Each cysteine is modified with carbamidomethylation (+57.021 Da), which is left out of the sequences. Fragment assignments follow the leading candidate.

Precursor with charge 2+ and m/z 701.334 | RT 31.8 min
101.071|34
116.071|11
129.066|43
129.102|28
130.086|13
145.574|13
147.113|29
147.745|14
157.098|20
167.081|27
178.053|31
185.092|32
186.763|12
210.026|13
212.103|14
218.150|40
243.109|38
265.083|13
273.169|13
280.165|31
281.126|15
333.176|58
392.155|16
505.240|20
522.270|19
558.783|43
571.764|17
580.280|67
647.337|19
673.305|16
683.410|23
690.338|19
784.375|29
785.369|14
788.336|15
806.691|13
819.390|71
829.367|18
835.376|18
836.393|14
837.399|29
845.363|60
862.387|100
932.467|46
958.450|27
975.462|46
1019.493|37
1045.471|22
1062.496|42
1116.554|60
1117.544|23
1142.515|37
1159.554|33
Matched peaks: y1 at 147.113, y2 at 218.150, y3 at 333.176, y6 at 690.338, y8 at 862.387, y9 at 975.462, y10 at 1062.496, y11 at 1159.554, y11++ at 580.280, b2 at 129.066, b3 at 243.109, y1-H2O at 129.102, y1-NH3 at 130.086, y6-NH3 at 673.305, y7-NH3 at 788.336, y8-NH3 at 845.363, y9-NH3 at 958.450, y10-NH3 at 1045.471, y11-NH3 at 1142.515, y11-NH3++ at 571.764, b6-H2O at 522.270, a2 at 101.071, internal PS-CO at 157.098, internal PS-H2O at 167.081, internal PS at 185.092, internal NP at 212.103
Interpretation: GANPSLGDAER(cit)DAK
How sure: good
PTMs: citrullination on R11; Molecular formula: C56H92N18O24; Monoisotopic mass: 1400.6532 Da; Backbone bonds with an ion: 9 of 13; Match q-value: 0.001; Neutral mass: 1400.653 Da; Residues whose order the peaks leave open: G1-A2, G7-D8, A9-R11

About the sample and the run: Digestion: trypsin. The fragmentation method was HCD, and the measurements were made on Q Exactive.